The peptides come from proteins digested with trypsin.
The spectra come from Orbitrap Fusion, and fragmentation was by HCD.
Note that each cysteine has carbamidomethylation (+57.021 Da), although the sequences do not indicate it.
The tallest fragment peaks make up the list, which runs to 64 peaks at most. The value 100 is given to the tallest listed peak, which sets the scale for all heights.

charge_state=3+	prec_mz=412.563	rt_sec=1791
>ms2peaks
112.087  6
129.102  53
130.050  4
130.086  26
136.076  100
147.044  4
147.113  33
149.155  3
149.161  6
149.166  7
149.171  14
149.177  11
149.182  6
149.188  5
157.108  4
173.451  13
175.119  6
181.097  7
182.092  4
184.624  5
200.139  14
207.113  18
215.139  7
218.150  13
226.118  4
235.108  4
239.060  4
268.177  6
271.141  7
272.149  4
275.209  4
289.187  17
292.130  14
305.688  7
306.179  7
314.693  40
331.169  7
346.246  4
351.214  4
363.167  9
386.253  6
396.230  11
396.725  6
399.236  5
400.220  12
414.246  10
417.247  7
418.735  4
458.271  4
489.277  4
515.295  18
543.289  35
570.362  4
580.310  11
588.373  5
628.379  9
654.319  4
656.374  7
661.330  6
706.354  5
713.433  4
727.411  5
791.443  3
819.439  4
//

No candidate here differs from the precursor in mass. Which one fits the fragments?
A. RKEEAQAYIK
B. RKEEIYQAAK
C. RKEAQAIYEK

RKEEIYQAAK, option B. Matched fragment ions of the b and y series: 4 for A, 10 for B and 3 for C.

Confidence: 0.99
Peaks accounted for: 112.087 -> R-NH3 immonium, 129.102 -> y1-H2O, 130.086 -> y1-NH3, 136.076 -> Y immonium, 147.113 -> y1, 200.139 -> y2-H2O, 218.150 -> y2, 268.177 -> b2-NH3, 271.141 -> internal QAA, 272.149 -> b4²⁺, 289.187 -> y3, 292.130 -> internal YQ, 363.167 -> internal YQA, 386.253 -> a3, 399.236 -> y4-H2O, 400.220 -> y4-NH3, 414.246 -> b3, 417.247 -> y4, 515.295 -> a4, 543.289 -> b4, 580.310 -> y5, 628.379 -> a5, 656.374 -> b5, 791.443 -> a6, 819.439 -> b6